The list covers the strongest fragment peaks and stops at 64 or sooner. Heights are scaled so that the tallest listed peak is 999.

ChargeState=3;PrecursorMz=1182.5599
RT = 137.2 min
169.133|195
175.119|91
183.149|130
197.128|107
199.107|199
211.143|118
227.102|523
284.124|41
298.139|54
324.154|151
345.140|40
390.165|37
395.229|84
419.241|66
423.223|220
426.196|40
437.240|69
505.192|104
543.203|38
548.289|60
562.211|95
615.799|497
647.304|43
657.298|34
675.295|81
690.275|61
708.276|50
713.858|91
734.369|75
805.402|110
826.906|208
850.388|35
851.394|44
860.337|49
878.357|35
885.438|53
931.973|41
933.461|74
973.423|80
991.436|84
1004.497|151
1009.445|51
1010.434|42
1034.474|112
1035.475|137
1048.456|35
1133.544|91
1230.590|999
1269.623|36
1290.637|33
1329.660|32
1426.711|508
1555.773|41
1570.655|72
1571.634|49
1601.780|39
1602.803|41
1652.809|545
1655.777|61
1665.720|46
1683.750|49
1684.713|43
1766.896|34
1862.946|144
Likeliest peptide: SEGATDFSTLGPEYDLPLPEPVPEAQAWEMIR
Confidence in the match: very strong, 99%
Lower-ranked matches: nothing close
Modifications: none; Formula: C159H237N37O53S; Monoisotopic mass: 3544.6708 Da; Mass error: -3.6 ppm; Matched intensity: 84%; Source protein: Renal dipeptidase family protein (SPO1311, Q5LTV1); Species: Ruegeria pomeroyi
Annotation: {"internal-PV-CO": 169.133, "y1": 175.119, "internal-LP-CO": 183.149, "internal-PV": 197.128, "internal-PE-CO": 199.107, "internal-LP": 211.143, "internal-PE": 227.102, "internal-GPE": 284.124, "internal-PEA": 298.139, "internal-PEP": 324.154, "b4": 345.140, "internal-PEY": 390.165, "y3": 419.241, "internal-PEPV": 423.223, "internal-PEAQ": 426.196, "internal-PLPE": 437.240, "internal-PEYD": 505.192, "b6-H2O": 543.203, "y4": 548.289, "y10++": 615.799, "b7-H2O": 690.275, "b7": 708.276, "y12++": 713.858, "y5": 734.369, "y6": 805.402, "y14++": 826.906, "b9-H2O": 878.357, "y16++": 931.973, "y7": 933.461, "b10-H2O": 991.436, "y8": 1004.497, "b10": 1009.445, "b11-H2O": 1048.456, "y9": 1133.544, "y10": 1230.590, "y11": 1329.660, "y12": 1426.711, "y13": 1555.773, "b15": 1570.655, "y14": 1652.809, "b16-H2O": 1665.720, "b16": 1683.750, "y16": 1862.946}

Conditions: Species in the dataset: Alteromonas macleodii and Ruegeria pomeroyi DSS-3. Recorded for this sample: strain: DSS-3; material: cells; medium: acetate. The digest was prepared with trypsin. The instrument used was Orbitrap Fusion.